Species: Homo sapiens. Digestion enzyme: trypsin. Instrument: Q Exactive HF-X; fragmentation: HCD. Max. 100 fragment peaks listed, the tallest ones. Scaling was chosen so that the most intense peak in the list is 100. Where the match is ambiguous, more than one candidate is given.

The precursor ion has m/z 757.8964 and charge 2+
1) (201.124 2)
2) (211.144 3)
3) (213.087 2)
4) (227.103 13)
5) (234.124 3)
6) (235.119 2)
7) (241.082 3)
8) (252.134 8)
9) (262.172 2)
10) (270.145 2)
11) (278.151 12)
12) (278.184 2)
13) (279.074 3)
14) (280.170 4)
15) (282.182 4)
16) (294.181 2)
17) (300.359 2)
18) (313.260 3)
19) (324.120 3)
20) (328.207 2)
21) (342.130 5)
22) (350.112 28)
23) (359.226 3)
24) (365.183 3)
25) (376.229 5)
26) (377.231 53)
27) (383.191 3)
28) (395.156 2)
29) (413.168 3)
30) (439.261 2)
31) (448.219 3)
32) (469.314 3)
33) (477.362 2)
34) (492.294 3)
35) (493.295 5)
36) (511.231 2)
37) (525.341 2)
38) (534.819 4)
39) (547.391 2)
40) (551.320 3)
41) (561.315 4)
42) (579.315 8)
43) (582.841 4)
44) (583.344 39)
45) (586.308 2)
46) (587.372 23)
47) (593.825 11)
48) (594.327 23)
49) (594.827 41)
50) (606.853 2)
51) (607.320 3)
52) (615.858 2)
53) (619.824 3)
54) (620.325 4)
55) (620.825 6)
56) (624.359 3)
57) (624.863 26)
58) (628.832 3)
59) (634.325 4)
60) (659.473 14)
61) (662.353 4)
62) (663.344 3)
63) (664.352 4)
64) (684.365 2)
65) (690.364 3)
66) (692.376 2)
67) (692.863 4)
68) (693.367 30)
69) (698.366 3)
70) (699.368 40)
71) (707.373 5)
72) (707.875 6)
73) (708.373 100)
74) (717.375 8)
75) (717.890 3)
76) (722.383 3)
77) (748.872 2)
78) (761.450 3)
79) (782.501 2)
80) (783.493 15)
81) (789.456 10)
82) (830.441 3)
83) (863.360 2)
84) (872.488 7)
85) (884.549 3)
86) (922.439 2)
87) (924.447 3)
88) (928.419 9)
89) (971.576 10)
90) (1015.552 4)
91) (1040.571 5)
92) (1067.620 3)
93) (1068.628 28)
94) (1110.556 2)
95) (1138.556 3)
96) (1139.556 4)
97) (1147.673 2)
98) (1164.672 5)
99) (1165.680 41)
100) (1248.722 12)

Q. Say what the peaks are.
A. 377.231 y3+ +PEK[Label:2H(4)], 587.372 y5+ +PL, 783.493 y7+ +PV, 884.549 y8+ +T, 971.576 y9+ +S, 1068.628 y10+ +P, 534.819 y10++, 1165.680 y11+ +P, 583.344 y11++, 722.383 y13++ +PT[Phospho], 350.112 b3+ +APT[Phospho], 928.419 b9+, 1138.556 b11+ +PL, 262.172 y2-H2O+, 359.226 y3-H2O+, 1147.673 y11-H2O+, 1248.722 y12-H3PO4+, 624.863 y12-H3PO4++, 252.134 b3-H3PO4+, 634.325 b7-H3PO4+, 830.441 b9-H3PO4+, 1040.571 b11-H3PO4+, 1110.556 a11+, 294.181 PVP internal, 383.191 PPST internal, 579.315 PPSTPV internal, 1139.556 b11+ isotope

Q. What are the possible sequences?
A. APT[Phospho]PPSTPVPLPEK[Label:2H(4)]
Match probability: 99%
Next best: n/a

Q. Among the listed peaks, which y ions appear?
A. y3, y5, y7, y8, y9, y10, y11 and y13.